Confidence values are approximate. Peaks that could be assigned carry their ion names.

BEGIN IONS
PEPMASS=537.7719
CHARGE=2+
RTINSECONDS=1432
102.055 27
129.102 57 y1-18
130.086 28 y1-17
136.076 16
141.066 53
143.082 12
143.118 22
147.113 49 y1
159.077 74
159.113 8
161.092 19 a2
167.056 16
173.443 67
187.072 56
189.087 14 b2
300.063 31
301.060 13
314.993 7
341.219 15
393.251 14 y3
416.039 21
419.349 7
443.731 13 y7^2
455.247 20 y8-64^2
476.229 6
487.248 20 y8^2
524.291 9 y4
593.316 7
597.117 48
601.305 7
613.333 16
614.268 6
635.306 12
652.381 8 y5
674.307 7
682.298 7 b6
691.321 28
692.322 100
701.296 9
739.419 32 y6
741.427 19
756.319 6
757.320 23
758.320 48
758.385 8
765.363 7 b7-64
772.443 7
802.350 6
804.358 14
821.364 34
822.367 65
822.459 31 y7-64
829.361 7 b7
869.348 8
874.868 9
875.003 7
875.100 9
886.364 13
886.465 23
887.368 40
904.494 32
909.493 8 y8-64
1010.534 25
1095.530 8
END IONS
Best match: TSM[Oxidation]SKMFVK (firm)
Modifications: oxidation on M3; Chemical formula: C46H79N11O14S2; Monoisotopic mass: 1073.5249 Da; Cleavages seen: 8 of 8; From protein: Sarcoplasmic/endoplasmic reticulum calcium ATPase 2 (ATP2A2, P16615); Protein's organism: Homo sapiens

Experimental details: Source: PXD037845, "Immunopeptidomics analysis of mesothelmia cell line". Sampled organism(s): Homo sapiens. No digest: the peptides were measured without adding a protease. Instrument of acquisition: Orbitrap Fusion.